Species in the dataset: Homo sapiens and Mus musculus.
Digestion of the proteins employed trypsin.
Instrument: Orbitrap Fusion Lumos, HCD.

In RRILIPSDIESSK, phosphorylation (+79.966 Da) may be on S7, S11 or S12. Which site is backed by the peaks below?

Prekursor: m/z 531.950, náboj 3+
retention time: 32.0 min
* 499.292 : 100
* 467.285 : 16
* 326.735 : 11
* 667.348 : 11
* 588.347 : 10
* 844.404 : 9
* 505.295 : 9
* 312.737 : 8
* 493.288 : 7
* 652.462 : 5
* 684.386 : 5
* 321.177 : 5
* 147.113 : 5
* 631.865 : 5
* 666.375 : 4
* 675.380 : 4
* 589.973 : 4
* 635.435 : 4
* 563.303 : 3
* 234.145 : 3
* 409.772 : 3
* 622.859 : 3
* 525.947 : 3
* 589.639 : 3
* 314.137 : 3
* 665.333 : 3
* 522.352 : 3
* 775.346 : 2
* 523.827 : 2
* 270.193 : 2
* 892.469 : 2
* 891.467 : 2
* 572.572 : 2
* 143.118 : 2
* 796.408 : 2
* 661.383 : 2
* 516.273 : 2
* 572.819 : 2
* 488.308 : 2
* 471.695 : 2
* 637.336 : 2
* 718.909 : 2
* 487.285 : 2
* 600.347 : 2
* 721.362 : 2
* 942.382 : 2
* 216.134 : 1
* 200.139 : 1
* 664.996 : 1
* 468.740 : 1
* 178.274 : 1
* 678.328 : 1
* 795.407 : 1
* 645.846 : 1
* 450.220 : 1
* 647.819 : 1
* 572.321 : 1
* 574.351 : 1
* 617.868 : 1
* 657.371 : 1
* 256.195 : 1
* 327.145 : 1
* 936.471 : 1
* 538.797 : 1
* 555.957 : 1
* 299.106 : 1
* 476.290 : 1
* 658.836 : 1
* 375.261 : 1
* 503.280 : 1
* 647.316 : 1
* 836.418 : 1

On the basis of y3+ at 321.177, b8++ at 516.273 and y5+ at 563.303, the site that fits is S7, not S11. The evidence from y2+ at 234.145, y3+ at 321.177 and y5+ at 563.303 fits S7 and not S12. S7 is the modified position, so the peptide reads RRILIPS[Phospho]DIESSK.

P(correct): 0.99
Peak annotations: 147.113: y1+, 216.134: y2-H2O+, 234.145: y2+, 270.193: b4++, 321.177: y3+, 326.735: b5++, 375.261: b6++, 409.772: b7-H3PO4++, 450.220: y4+, 467.285: b8-H3PO4++, 471.695: y8++, 499.292: precursor-H3PO4+++, 516.273: b8++, 522.352: b4-NH3+, 523.827: b9-H3PO4++, 525.947: precursor-H2O+++, 563.303: y5+, 572.819: b9++, 588.347: b10-H3PO4++, 631.865: b11-H3PO4++, 635.435: b5-NH3+, 637.336: b10++, 652.462: b5+, 675.380: b12-H3PO4++, 678.328: y6+, 844.404: y8-H3PO4+, 942.382: y8+